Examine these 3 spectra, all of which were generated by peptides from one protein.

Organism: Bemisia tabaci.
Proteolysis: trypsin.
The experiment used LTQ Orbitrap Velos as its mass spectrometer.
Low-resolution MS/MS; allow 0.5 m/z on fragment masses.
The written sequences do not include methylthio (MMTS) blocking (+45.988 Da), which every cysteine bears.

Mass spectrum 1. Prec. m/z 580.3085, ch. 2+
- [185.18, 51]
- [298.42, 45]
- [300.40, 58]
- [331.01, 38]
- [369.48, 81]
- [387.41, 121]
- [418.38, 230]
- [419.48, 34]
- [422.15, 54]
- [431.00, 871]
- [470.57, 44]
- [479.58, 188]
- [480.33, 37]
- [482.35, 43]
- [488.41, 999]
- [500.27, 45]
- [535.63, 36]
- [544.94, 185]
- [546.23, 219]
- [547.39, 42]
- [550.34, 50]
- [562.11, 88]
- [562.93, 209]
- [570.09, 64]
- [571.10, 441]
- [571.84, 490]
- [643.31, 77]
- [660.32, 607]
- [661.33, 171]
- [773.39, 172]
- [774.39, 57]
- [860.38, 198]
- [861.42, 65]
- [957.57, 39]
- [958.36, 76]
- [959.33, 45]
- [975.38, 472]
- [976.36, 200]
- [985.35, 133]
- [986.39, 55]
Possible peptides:
1. AIDSLNKNER [99%]
Annotated peaks: y3 at 418.38; y4 at 546.23; y5 at 660.32; y6 at 773.39; y7 at 860.38; y7++ at 431.00; y8 at 975.38; y8++ at 488.41; y9++ at 544.94; b2 at 185.18; b5 at 500.27; b9 at 985.35; y5-NH3 at 643.31; y8-NH3 at 958.36; b5-H2O at 482.35; y6++ or b4 at 387.41; parent-H2O++ at 571.10; y3 isotope at 419.48; y4 isotope at 547.39; y5 isotope at 661.33; y6 isotope at 774.39; y7 isotope at 861.42; y8-NH3 isotope at 959.33; y8 isotope at 976.36; b9 isotope at 986.39

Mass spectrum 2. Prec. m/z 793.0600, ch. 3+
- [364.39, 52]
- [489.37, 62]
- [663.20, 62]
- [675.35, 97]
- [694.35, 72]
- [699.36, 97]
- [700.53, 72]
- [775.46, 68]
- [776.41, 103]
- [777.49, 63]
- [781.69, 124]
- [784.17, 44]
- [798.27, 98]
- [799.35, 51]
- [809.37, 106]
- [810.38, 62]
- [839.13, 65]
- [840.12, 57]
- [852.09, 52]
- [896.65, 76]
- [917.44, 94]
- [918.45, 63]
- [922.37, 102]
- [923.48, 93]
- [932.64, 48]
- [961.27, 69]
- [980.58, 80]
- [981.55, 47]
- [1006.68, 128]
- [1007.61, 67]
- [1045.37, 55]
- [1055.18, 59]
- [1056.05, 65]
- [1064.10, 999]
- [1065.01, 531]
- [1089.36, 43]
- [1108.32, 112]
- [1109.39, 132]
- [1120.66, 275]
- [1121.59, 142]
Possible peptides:
1. HIDCALVYQNEKEIGEAIASK [90%]
Annotated peaks: y5 at 489.37; y7 at 675.35; y9 at 917.44; y16++ at 896.65; y18++ at 1006.68; y19++ at 1064.10; y20++ at 1120.66; b6 at 699.36; b7 at 798.27; b8 at 961.27; b9 at 1089.36; b14++ at 852.09; b17++ at 980.58; b7 isotope at 799.35; y9 isotope at 918.45

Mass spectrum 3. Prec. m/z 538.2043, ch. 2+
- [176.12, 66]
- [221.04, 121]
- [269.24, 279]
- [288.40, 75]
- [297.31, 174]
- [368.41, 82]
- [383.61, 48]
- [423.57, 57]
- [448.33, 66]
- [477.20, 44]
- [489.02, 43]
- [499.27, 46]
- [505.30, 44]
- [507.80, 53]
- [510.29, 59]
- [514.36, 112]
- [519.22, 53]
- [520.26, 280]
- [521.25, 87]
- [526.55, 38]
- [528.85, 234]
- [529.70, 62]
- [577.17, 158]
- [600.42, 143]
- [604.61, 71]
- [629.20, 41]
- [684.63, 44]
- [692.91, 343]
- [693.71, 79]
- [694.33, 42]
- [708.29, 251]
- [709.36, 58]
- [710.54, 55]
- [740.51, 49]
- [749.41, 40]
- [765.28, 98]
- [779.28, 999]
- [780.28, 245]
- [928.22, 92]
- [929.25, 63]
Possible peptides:
1. FCAMEWDK [99%]
Annotated peaks: y3 at 448.33; y4 at 577.17; y5 at 708.29; y6 at 779.28; y7 at 928.22; b2 at 297.31; b4 at 499.27; a2 at 269.24; y5 isotope at 709.36; y6 isotope at 780.28

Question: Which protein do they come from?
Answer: NADP-dependent oxidoreductase domain-containing protein (BEMITA_LOCUS7562, A0A9P0G552).

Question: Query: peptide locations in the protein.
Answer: HIDCALVYQNEKEIGEAIASK (45-65), AIDSLNKNER (289-298), FCAMEWDK (299-306).

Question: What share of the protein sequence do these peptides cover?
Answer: 39 of 319 residues; coverage 12%.